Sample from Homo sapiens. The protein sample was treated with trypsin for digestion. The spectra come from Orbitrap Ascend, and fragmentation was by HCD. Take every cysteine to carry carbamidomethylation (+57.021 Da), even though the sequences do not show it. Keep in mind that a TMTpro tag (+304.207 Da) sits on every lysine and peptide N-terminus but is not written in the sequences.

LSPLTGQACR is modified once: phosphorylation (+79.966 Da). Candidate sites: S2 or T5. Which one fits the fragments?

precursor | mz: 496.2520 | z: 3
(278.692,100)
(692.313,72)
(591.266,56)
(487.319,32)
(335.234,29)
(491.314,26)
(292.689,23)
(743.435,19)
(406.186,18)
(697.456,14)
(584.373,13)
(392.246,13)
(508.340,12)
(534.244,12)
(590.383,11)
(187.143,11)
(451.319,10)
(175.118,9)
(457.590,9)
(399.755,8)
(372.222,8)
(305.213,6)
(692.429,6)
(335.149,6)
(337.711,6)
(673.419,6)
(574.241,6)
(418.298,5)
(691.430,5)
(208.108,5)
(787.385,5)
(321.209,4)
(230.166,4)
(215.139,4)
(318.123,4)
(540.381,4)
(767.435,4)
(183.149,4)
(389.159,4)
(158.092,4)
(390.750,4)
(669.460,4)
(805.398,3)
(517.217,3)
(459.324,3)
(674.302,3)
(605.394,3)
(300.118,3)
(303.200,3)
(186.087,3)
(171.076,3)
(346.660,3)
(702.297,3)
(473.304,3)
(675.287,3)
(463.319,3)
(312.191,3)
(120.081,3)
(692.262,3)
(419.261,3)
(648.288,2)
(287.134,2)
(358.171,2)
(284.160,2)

y6^2 at 346.660, y6 at 692.313 and y7 at 805.398 will fit S2 but will not fit T5. S2 is the modified position, so the peptide reads LS(+79.97)PLTGQACR.

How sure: very strong, 99%
Marked peaks:
158.092: y1-NH3
175.118: y1
186.087: int GQ
187.143: int LT-CO
215.139: int LT
287.134: int TGQ
305.213: whole tag
312.191: int PLT
318.123: y2-NH3
335.149: y2
346.660: y6^2
358.171: int TGQA
389.159: y3-NH3
406.186: y3
418.298: b1
487.319: b2-H3PO4
517.217: y4-NH3
534.244: y4
574.241: y5-NH3
584.373: b3-H3PO4
591.266: y5
674.302: y6-H2O
675.287: y6-NH3
692.313: y6
697.456: b4-H3PO4
787.385: y7-H2O
805.398: y7